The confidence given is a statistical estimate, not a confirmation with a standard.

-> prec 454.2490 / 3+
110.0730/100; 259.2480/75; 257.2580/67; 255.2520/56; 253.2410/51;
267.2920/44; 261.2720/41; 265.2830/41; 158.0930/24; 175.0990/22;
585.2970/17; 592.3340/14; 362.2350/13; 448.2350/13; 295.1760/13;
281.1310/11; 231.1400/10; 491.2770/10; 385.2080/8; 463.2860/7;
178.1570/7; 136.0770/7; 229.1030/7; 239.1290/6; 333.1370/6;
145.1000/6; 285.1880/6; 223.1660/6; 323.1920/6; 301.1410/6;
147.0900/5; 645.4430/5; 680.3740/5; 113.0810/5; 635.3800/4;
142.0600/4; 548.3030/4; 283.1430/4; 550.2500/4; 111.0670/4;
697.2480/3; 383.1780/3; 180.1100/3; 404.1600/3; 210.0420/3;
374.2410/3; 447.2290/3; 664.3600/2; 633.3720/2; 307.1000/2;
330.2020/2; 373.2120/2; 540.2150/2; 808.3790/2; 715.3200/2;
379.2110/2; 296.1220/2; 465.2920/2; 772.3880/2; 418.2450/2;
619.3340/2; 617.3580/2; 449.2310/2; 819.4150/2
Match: [TMTpro]-GETALHMAAR
How sure: highly likely
Mods: a TMTpro tag on the N-terminus
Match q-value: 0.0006
Residues the ladder does not order: A4-L5, M7-R10
Peak labels: 448.2350 [y4], 585.2970 [y5], 385.2080 [y7 2+], 362.2350 [b1], 491.2770 [b2], 592.3340 [b3], 158.0930 [y1-NH3], 463.2860 [a2], 110.0730 [Imm-H]

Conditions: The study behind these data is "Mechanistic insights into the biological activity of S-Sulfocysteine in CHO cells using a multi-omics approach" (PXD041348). Sample source (organism): Cricetulus griseus. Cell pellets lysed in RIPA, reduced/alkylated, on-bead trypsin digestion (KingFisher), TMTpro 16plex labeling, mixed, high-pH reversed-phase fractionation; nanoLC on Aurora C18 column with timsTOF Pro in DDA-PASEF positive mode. Experimental condition: run type: fraction series; strain: CHO-K1 GS; material: cells; extract: tryptic peptides, high pH reversed-phase fraction; fraction: fraction 2. The digestion used trypsin. Spectra were acquired on timsTOF Pro.